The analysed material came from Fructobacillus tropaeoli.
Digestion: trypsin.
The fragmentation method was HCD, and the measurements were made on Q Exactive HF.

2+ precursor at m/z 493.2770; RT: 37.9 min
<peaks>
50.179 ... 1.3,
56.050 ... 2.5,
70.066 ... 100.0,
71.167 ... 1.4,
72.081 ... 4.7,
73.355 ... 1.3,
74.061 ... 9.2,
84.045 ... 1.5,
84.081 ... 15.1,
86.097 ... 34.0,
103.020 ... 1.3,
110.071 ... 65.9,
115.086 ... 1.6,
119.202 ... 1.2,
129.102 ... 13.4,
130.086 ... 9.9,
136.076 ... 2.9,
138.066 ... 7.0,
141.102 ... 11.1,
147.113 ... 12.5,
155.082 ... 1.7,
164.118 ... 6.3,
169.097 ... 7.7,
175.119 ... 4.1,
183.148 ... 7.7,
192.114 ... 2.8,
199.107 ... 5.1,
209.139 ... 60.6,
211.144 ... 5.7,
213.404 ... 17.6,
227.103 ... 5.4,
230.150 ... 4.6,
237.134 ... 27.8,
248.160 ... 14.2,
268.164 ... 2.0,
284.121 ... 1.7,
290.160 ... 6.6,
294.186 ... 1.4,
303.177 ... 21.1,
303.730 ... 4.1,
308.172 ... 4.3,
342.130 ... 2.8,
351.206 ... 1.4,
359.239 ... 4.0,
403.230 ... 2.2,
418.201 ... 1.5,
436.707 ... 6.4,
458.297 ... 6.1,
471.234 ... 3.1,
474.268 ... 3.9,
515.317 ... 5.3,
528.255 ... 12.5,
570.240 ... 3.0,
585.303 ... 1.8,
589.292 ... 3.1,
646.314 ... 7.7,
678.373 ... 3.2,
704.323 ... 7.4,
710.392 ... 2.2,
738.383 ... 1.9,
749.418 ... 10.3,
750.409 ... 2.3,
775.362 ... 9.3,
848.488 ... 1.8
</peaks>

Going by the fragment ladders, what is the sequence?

A precursor at m/z 493.2770 with charge 2+ means a neutral mass of 984.539 Da.

y series from the C-terminal end, starting value H2O + H+ (19.018):
y1 147.113: +128.095 = K
y2 248.160: +101.047 = T
y4 458.297: +210.137 = a gap (could be L/I + P, in either order)
y5 515.317: +57.020 = G
y7 749.418: +234.101 = a gap (could be A + Y, or F + S, or H + P, in either order)
y8 848.488: +99.070 = V
Gap between the last y ion and the whole peptide (MH+): 137.06 = H

b series, reading in from the N-terminus, initial value a proton (1.007):
b2 237.134: +236.127 = a gap (could be H + V, in either order)
b3 308.172: +71.038 = A
b4 471.234: +163.062 = Y
b5 528.255: +57.021 = G

So far the sequence reads HVAYG[210.137 Da]TK, with masses in place of the unread parts.

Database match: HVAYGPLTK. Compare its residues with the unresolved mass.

The gap of 210.137 is PL, calculated 210.137.
Calculated mass 984.539 Da; observed 984.539 Da.

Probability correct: 0.99
Peak annotations:
| m/z | ion |
|---|---|
| 70.066 | P immonium |
| 110.071 | H immonium |
| 209.139 | a2 |
| 86.097 | L/I immonium |
| 237.134 | b2 |
| 84.081 | K-NH3 immonium |
| 248.160 | y2 |
| 129.102 | y1-H2O |
| 528.255 | b5 |
| 147.113 | y1 |
| 749.418 | y7 |
| 130.086 | y1-NH3 |
| 74.061 | T immonium |
| 183.148 | internal PL-CO |
| 290.160 | b3-H2O |
| 458.297 | y4 |
| 211.144 | internal PL |
| 515.317 | y5 |
| 72.081 | V immonium |
| 230.150 | y2-H2O |
| 308.172 | b3 |
| 471.234 | b4 |
| 136.076 | Y immonium |
| 268.164 | internal GPL |
| 848.488 | y8 |
| 155.082 | internal GP |